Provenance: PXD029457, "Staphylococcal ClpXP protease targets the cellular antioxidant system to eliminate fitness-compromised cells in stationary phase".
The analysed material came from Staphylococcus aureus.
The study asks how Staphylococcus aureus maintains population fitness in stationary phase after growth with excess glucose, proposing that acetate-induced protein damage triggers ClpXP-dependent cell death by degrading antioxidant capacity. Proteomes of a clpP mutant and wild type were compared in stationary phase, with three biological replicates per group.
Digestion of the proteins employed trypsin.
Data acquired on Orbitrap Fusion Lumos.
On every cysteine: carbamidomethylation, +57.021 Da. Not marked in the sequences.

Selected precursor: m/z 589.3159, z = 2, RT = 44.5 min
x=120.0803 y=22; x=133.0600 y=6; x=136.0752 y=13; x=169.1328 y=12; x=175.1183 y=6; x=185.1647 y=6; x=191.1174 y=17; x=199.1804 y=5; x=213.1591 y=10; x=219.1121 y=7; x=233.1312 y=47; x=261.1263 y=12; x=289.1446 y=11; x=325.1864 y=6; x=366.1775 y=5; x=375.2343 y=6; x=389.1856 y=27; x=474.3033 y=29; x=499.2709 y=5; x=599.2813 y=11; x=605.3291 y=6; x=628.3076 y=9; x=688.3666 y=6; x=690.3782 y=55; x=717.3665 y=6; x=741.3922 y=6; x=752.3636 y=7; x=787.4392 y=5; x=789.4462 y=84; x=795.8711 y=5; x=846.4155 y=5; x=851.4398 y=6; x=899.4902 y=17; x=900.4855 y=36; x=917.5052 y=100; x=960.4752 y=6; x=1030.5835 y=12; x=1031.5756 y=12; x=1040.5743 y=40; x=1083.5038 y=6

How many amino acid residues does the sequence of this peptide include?
10 residues.

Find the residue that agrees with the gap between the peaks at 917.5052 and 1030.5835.
Measured gap 113.0783 versus residue mass 113.0841: a match to leucine or isoleucine (L/I).

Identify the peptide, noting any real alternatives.
1) M[Oxidation]LQVTDVSLR: 0.99

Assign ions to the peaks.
{"917.5052": "y8+", "789.4462": "y7+", "690.3782": "y6+", "233.1312": "a2+", "900.4855": "y8-NH3+", "474.3033": "y4+", "389.1856": "b3+", "899.4902": "y8-H2O+", "1030.5835": "y9+", "261.1263": "b2+", "175.1183": "y1+", "375.2343": "y3+", "325.1864": "b3-CH4SO+"}

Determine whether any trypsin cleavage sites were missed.
Zero.

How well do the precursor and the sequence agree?
We calculate m/z 589.3159, so the error is 0.0 ppm.

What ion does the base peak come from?
The peak at m/z 917.5052 is y8+: the last 8 residues (QVTDVSLR), charge 1+.

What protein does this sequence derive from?
ABC transporter ATP-binding protein (yheS_1, A0A2S6DH91), residues 1 to 10; number of other genes with the same peptide: 8.